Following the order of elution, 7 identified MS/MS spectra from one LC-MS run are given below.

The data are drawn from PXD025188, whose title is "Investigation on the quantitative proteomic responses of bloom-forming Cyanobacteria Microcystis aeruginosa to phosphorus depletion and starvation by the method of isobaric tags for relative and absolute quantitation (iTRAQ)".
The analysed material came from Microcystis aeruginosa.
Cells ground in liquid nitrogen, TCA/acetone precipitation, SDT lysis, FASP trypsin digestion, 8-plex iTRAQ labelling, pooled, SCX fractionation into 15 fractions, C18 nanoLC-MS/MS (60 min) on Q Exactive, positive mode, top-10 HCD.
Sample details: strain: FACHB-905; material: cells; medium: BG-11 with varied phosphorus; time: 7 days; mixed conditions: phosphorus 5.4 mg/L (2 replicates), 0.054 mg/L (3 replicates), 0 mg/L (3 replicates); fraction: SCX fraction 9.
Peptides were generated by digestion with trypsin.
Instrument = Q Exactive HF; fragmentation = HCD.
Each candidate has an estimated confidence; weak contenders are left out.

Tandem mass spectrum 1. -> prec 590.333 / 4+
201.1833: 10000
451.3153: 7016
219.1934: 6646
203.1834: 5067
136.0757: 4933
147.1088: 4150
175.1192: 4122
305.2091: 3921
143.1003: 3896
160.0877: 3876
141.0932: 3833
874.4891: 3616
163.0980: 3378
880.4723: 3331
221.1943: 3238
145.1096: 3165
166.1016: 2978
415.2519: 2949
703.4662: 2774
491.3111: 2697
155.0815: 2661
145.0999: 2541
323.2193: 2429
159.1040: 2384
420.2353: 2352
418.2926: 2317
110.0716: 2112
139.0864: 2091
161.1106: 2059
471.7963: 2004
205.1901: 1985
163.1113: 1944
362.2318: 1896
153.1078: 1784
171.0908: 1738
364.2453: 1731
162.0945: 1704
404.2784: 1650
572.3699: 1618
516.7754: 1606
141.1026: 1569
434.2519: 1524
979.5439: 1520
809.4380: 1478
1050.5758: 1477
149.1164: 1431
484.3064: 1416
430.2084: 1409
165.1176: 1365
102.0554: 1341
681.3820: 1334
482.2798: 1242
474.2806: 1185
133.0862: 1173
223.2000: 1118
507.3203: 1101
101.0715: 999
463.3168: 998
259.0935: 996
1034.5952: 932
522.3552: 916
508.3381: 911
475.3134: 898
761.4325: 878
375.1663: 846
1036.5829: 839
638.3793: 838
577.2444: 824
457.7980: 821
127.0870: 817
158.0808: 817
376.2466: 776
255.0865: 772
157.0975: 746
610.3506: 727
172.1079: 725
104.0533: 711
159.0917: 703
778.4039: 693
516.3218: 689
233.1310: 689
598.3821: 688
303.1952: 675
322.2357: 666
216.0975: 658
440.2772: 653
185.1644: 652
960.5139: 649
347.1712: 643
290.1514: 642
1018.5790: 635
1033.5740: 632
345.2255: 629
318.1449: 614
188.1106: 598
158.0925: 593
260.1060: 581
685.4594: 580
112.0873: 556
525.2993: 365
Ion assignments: 136.0757 [imm. Y], 175.1192 [y1+], 880.4723 [y8+], 703.4662 [b4+], 491.3111 [b2+], 110.0716 [imm. H], 364.2453 [a1+], 572.3699 [b3-H2O+], 979.5439 [y9+], 809.4380 [y7+], 1050.5758 [y10+], 681.3820 [y6+], 482.2798 [y4+], 101.0715 [imm. Q], 463.3168 [a2+], 375.1663 [internal PGYG], 577.2444 [internal PGYGMA], 610.3506 [y5+], 104.0533 [imm. M], 778.4039 [y15++], 233.1310 [y4-NH3++], 1033.5740 [y10-NH3+], 345.2255 [y3+], 318.1449 [internal PGY], 158.0925 [y1-NH3+], 260.1060 [internal GMA], 685.4594 [b4-H2O+], 112.0873 [imm. R-NH3]
Suggested sequence: [iTRAQ8plex]-SVVIVPGYGMAVAQAQHAVR isolated at M+1 (fairly high)
PTMs: an iTRAQ 8-plex tag on the N-terminus; Backbone bonds with an ion: 12 of 19

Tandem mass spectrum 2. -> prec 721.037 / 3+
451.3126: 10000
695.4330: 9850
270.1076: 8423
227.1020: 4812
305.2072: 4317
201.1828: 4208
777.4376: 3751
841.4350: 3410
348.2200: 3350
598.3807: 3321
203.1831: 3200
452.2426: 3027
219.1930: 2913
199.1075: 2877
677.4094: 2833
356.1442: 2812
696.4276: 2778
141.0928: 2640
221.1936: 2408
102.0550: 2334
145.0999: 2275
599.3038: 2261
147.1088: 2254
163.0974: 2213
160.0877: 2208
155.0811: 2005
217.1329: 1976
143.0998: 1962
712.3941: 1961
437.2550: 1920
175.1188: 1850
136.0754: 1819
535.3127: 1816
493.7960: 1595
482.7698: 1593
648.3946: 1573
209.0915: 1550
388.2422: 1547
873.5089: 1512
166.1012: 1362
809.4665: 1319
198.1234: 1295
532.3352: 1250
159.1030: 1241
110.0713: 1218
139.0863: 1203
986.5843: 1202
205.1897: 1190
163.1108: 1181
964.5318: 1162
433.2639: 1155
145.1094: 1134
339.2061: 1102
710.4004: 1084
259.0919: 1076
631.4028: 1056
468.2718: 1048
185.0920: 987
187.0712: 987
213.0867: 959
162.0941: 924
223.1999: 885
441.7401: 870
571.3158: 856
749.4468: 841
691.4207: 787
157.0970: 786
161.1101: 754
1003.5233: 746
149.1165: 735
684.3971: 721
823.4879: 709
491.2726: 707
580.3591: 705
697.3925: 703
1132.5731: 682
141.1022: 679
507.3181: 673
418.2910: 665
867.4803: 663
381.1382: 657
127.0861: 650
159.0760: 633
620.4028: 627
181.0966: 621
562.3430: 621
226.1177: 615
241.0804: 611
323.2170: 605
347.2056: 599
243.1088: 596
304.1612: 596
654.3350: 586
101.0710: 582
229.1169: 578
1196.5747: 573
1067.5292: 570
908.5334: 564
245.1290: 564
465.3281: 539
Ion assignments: 451.3126 [y1+], 695.4330 [y3+], 270.1076 [internal PGD], 305.2072 [whole tag], 777.4376 [b4-CH4SO+], 841.4350 [b4+], 348.2200 [y3++], 598.3807 [y2+], 452.2426 [b1+], 356.1442 [internal EPE], 102.0550 [imm. E], 712.3941 [b3+], 535.3127 [b2-CH4SO+], 482.7698 [y6++], 648.3946 [b3-CH4SO+], 964.5318 [y6+], 571.3158 [a2+], 684.3971 [a3+], 1132.5731 [b7-CH4SO+], 867.4803 [y5+], 1196.5747 [b7+], 1067.5292 [b6+]
Suggested sequence: [iTRAQ8plex]-M[Oxidation]FIEPEEPGDPFK[iTRAQ8plex] isolated at M+1 (high)
PTMs: an iTRAQ 8-plex tag on the N-terminus, oxidation on M1 and an iTRAQ 8-plex tag on K13; Backbone bonds with an ion: 9 of 12

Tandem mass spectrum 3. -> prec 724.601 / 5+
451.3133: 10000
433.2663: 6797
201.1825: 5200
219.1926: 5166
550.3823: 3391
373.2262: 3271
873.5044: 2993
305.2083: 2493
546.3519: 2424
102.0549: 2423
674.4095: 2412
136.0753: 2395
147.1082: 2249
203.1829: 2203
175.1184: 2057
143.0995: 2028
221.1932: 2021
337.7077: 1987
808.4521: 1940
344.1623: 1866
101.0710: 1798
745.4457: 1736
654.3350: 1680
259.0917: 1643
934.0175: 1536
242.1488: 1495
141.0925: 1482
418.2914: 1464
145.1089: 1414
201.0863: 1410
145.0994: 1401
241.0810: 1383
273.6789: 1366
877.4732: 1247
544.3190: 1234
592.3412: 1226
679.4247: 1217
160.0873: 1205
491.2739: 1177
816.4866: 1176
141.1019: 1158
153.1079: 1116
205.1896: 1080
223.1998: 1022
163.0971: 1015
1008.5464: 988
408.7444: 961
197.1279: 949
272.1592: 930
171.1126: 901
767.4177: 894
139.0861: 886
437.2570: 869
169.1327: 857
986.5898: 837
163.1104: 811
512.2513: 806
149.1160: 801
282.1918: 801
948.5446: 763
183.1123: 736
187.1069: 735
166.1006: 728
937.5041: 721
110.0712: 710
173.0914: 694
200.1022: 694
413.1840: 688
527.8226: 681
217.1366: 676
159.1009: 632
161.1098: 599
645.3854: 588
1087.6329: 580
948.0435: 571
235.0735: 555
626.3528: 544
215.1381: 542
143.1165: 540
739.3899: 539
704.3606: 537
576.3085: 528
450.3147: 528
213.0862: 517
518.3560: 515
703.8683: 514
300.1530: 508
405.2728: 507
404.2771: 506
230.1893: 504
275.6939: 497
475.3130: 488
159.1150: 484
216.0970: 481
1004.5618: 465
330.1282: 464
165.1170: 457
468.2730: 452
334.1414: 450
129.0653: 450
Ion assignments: 451.3133 [y1+], 433.2663 [b1+], 550.3823 [y2+], 873.5044 [b6+], 305.2083 [whole tag], 546.3519 [b2+], 102.0549 [imm. E], 674.4095 [b3+], 136.0753 [imm. Y], 344.1623 [internal PVM[Oxidation]], 101.0710 [imm. Q], 745.4457 [b4+], 242.1488 [internal AGL], 679.4247 [y3+], 816.4866 [b5+], 1008.5464 [y6+], 272.1592 [internal GLT], 986.5898 [b7+], 948.5446 [b12++ iso1], 937.5041 [y5+], 200.1022 [internal AAG], 645.3854 [internal PDK[iTRAQ8plex]], 1087.6329 [b8+], 948.0435 [b12++], 518.3560 [a2+], 300.1530 [internal VAE], 405.2728 [a1+], 275.6939 [y2++], 1004.5618 [internal PDK[iTRAQ8plex]YPV], 330.1282 [internal AEE], 334.1414 [internal VM[Oxidation]S]
Suggested sequence: [iTRAQ8plex]-QLQAAGLTPDK[iTRAQ8plex]YPVM[Oxidation]SVSVAEEEVK[iTRAQ8plex] isolated at M+1 (high)
PTMs: an iTRAQ 8-plex tag on the N-terminus, an iTRAQ 8-plex tag on K11, oxidation on M15 and an iTRAQ 8-plex tag on K25; Backbone bonds with an ion: 14 of 24

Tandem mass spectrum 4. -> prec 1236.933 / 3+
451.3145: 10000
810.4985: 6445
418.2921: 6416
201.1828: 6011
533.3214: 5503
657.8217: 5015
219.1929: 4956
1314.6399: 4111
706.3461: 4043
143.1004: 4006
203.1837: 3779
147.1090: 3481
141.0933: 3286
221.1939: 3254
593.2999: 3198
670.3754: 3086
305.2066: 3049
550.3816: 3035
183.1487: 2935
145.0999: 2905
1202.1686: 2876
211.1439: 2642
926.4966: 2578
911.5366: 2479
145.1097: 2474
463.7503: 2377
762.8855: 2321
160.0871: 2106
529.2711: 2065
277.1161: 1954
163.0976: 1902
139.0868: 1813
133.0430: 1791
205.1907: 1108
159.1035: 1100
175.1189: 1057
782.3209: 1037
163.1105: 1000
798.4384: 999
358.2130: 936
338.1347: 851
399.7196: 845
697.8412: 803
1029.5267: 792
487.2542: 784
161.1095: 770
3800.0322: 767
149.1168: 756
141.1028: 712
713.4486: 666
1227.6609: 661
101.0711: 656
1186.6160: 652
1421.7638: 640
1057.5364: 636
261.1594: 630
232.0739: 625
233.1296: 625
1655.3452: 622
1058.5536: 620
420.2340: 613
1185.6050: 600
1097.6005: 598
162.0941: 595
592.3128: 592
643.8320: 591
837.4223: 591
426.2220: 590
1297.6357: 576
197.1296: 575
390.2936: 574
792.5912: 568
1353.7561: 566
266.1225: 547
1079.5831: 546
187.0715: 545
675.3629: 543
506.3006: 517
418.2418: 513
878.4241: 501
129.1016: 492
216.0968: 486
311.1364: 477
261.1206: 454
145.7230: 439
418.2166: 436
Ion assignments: 451.3145 [y1+], 810.4985 [y4+], 418.2921 [b1+], 533.3214 [b2+], 657.8217 [b8++], 1314.6399 [b8+], 706.3461 [b9++], 593.2999 [b7++], 670.3754 [b3+], 550.3816 [y2+], 183.1487 [internal PL-CO], 211.1439 [internal PL], 926.4966 [b5+], 911.5366 [y5+], 463.7503 [b5++], 762.8855 [b10++], 529.2711 [b6++], 277.1161 [internal FE], 133.0430 [imm. C(cam)], 798.4384 [b4+], 358.2130 [internal PLF], 399.7196 [b4++], 697.8412 [b9-NH3++], 487.2542 [internal EPLF], 713.4486 [y3+], 101.0711 [imm. Q], 1186.6160 [b7+ iso1], 1057.5364 [b6+], 261.1594 [internal LF], 232.0739 [internal AC[Carbamidomethyl]], 1185.6050 [b7+], 1097.6005 [y7+], 1297.6357 [y9-NH3+], 390.2936 [a1+], 266.1225 [internal HQ], 1079.5831 [y7-H2O+], 187.0715 [internal GE], 216.0968 [internal SGA], 261.1206 [internal PY]
Suggested sequence: [iTRAQ8plex]-IN[Deamidated]HQQMQEPLFEFSGAC[Carbamidomethyl]AGC[Carbamidomethyl]GETPYVK[iTRAQ8plex] isolated at M+1 (fairly high)
PTMs: an iTRAQ 8-plex tag on the N-terminus, deamidation on N2, carbamidomethylation on C17, carbamidomethylation on C20 and an iTRAQ 8-plex tag on K27; Backbone bonds with an ion: 16 of 26

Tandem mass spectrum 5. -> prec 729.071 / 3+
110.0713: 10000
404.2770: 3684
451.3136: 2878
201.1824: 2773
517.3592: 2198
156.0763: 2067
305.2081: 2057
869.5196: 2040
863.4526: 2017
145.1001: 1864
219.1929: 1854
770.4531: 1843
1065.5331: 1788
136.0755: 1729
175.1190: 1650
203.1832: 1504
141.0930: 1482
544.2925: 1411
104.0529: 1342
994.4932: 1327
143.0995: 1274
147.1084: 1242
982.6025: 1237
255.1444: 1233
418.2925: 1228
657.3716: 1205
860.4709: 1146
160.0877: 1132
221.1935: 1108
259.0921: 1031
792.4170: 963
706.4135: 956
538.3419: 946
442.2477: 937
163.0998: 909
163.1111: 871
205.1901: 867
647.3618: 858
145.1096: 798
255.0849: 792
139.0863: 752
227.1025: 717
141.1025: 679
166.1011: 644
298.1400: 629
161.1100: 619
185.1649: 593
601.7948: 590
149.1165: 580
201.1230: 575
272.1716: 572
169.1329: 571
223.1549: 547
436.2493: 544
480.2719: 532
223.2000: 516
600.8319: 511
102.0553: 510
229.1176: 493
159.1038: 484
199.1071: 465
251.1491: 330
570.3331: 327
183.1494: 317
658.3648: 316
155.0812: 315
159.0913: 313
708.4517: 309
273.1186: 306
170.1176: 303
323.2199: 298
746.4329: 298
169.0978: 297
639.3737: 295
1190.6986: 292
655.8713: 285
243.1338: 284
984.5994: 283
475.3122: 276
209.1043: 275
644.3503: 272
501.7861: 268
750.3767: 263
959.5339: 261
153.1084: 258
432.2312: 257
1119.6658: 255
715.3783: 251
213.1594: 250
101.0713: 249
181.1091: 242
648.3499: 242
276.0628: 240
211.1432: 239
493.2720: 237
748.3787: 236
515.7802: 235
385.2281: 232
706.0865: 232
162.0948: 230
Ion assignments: 110.0713 [imm. H], 404.2770 [b1+], 517.3592 [b2+], 869.5196 [y8+], 863.4526 [b5+], 770.4531 [y7+], 1065.5331 [b7+], 175.1190 [y1+], 104.0529 [imm. M], 994.4932 [b6+], 982.6025 [y9+], 255.1444 [y2-NH3+], 657.3716 [y6+], 792.4170 [b4+], 601.7948 [b8++], 272.1716 [y2+], 570.3331 [y5+], 273.1186 [internal SGQ], 1190.6986 [y11+], 1119.6658 [y10+], 101.0713 [imm. Q]
Suggested sequence: [iTRAQ8plex]-VIC[Carbamidomethyl]DAMAHLVISGQLPR isolated at M+1 (high)
PTMs: an iTRAQ 8-plex tag on the N-terminus and carbamidomethylation on C3; Backbone bonds with an ion: 13 of 16

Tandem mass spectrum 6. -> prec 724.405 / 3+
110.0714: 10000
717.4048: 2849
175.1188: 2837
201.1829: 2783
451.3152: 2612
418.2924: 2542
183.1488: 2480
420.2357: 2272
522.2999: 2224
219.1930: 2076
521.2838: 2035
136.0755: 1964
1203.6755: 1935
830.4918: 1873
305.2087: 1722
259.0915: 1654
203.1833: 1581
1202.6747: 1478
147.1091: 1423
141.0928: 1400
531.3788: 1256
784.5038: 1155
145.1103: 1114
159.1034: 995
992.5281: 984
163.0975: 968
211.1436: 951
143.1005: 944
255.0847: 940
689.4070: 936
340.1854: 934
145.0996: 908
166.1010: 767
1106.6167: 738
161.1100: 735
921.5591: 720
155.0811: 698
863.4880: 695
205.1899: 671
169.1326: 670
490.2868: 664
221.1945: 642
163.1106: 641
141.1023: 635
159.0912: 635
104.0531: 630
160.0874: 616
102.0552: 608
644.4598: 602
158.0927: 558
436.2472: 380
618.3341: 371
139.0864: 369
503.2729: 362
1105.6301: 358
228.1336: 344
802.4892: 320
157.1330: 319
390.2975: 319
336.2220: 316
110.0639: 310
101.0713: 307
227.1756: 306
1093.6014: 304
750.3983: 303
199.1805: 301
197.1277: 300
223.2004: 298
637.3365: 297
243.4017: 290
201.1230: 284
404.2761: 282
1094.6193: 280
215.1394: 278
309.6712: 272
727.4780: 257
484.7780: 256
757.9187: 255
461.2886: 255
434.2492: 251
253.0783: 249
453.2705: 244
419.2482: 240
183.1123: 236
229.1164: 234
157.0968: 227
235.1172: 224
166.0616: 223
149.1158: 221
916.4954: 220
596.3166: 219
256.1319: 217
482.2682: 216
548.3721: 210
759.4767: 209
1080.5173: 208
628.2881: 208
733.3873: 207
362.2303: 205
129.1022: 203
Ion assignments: 110.0714 [imm. H], 717.4048 [b4+], 175.1188 [y1+], 420.2357 [b1+], 522.2999 [y4+], 521.2838 [b2+], 136.0755 [imm. Y], 1203.6755 [y10+ iso1], 830.4918 [b5+], 305.2087 [whole tag], 1202.6747 [y10+], 992.5281 [y8+], 689.4070 [a4+], 340.1854 [internal PIE], 863.4880 [y7+], 102.0552 [imm. E], 158.0927 [y1-NH3+], 618.3341 [b3+], 503.2729 [b2-H2O+], 1105.6301 [y9+], 802.4892 [a5+], 750.3983 [y6+], 637.3365 [y5+], 453.2705 [internal PIEL], 733.3873 [y6-NH3+]
Suggested sequence: [iTRAQ8plex]-DTPVIHPIELLDYAIR isolated at M+2 (fairly high)
PTMs: an iTRAQ 8-plex tag on the N-terminus; Backbone bonds with an ion: 13 of 15

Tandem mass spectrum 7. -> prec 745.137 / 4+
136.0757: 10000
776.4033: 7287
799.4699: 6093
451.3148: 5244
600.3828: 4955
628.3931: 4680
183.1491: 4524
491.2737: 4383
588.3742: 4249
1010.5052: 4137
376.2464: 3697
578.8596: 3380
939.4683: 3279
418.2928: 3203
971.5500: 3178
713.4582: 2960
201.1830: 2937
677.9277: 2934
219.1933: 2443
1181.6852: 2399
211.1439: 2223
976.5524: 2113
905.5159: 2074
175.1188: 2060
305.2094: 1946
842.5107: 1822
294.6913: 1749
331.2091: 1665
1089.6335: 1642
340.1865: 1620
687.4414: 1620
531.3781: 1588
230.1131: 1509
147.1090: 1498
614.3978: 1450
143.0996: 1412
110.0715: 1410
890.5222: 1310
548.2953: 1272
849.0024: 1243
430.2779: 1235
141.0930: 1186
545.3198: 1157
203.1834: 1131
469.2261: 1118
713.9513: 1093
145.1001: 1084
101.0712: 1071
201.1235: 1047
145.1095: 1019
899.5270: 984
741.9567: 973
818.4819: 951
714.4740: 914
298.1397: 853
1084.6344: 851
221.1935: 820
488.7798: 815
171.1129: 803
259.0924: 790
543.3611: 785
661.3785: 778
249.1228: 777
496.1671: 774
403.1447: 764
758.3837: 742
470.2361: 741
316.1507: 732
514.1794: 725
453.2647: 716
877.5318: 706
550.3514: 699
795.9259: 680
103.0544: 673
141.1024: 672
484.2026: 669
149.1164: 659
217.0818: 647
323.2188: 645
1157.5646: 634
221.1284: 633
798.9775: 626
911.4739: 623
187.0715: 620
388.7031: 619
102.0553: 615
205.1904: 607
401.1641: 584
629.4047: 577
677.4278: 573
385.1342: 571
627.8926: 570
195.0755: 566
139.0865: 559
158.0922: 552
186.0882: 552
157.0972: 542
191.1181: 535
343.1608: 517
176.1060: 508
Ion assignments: 136.0757 [imm. Y], 776.4033 [b5+], 451.3148 [y1+], 491.2737 [b2+], 588.3742 [y2+], 1010.5052 [b7+], 376.2464 [b1+], 939.4683 [b6+], 976.5524 [y6+], 905.5159 [y5+], 305.2094 [whole tag], 294.6913 [y2++], 1089.6335 [y7+], 687.4414 [y3+], 110.0715 [imm. H], 548.2953 [b3+], 545.3198 [y7++], 101.0712 [imm. Q], 818.4819 [y4+], 298.1397 [internal DTV-H2O], 488.7798 [y6++], 661.3785 [b4+], 403.1447 [internal GEDT], 316.1507 [internal DTV], 453.2647 [y5++], 795.9259 [y12++], 1157.5646 [b8+], 911.4739 [a6+], 102.0553 [imm. E], 401.1641 [internal N[Deamidated]GLD]
Suggested sequence: [iTRAQ8plex]-AN[Deamidated]GLDYAFTQGEDTVLASMVHK[iTRAQ8plex] isolated at M+1 (fairly high)
PTMs: an iTRAQ 8-plex tag on the N-terminus, deamidation on N2 and an iTRAQ 8-plex tag on K22; Backbone bonds with an ion: 16 of 21